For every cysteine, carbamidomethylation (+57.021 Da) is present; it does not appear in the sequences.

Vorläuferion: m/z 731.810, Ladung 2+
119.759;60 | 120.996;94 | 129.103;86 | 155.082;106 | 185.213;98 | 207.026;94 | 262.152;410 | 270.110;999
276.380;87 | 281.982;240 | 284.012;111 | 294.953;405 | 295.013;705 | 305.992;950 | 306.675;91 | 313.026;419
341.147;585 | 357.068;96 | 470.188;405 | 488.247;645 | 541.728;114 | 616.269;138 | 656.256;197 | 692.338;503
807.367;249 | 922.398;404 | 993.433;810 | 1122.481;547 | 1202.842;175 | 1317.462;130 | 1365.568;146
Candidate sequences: {"PGDAEADDGFPESR": "near certain, 99%"}
Mods: none
Molecular formula: C60H87N17O26
Calculated mass: 1461.6008 Da
Share of listed intensity explained: 59%
Backbone bonds with an ion: 10 of 13
Fragment matches:
119.759;60 "n/a" | 120.996;94 "n/a" | 129.103;86 "n/a" | 155.082;106 "b2" | 185.213;98 "n/a" | 207.026;94 "n/a" | 262.152;410 "y2" | 270.110;999 "b3"
276.380;87 "n/a" | 281.982;240 "n/a" | 284.012;111 "n/a" | 294.953;405 "n/a" | 295.013;705 "n/a" | 305.992;950 "n/a" | 306.675;91 "n/a" | 313.026;419 "n/a"
341.147;585 "b4" | 357.068;96 "n/a" | 470.188;405 "b5" | 488.247;645 "y4" | 541.728;114 "n/a" | 616.269;138 "n/a" | 656.256;197 "b7" | 692.338;503 "y6"
807.367;249 "y7" | 922.398;404 "y8" | 993.433;810 "y9" | 1122.481;547 "y10" | 1202.842;175 "n/a" | 1317.462;130 "n/a" | 1365.568;146 "y13"

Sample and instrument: Source species: Homo sapiens. Method used for fragmentation: HCD.